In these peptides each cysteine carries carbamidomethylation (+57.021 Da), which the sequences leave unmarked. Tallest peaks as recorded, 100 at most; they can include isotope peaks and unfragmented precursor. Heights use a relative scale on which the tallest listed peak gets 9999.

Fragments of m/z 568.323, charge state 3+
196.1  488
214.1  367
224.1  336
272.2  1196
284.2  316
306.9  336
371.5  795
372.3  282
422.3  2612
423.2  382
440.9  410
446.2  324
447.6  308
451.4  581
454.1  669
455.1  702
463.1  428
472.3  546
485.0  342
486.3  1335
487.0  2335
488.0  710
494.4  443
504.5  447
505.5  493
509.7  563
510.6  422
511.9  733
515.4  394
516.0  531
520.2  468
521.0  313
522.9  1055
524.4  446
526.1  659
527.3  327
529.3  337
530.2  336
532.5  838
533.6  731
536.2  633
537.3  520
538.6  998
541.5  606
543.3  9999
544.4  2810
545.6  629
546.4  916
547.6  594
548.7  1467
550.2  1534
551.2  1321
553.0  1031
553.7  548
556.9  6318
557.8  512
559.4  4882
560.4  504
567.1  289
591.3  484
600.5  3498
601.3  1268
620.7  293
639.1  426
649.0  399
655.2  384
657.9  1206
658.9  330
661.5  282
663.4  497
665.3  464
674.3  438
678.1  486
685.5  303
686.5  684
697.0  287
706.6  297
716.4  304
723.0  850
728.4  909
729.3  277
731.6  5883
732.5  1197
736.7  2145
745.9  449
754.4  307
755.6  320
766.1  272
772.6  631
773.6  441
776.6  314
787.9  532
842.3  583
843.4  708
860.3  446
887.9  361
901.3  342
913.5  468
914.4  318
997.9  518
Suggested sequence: QLFDKVEATKPLASR
Confidence in the match: very high, 99%
Lower-ranked matches: none
Mods: none
Elemental formula: C76H127N21O23
Intensity explained: 31%
Backbone bonds with an ion: 6 of 14
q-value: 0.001
Protein match: Putative rRNA methyltransferase (30M24.305, Q586Q7)
Residues: 174-188
Precursor neutral mass: 1701.947 Da
Residues whose order the peaks leave open: Q1-L2, K5-V6, E7-A8, T9-K10, P11-R15
Ion assignments: y5 = 543.3, y5++ = 272.2, y7 +TK = 772.6, y9++ +EA = 487.0, y11++ +KV = 600.5, y12++ +D = 657.9, y13++ +F = 731.6, b4-H2O = 486.3, y5 isotope = 544.4

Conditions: The material is from Trypanosoma brucei. Sample details: material: cell lysate; treatment: affinity pull-down with TbUMSBP2 bait; extract: high-salt eluate, SDS-PAGE gel band, tryptic digest. Digestion: trypsin. Instrument: LTQ Orbitrap; fragmentation: CID. Fragment m/z values are accurate only to about 0.5.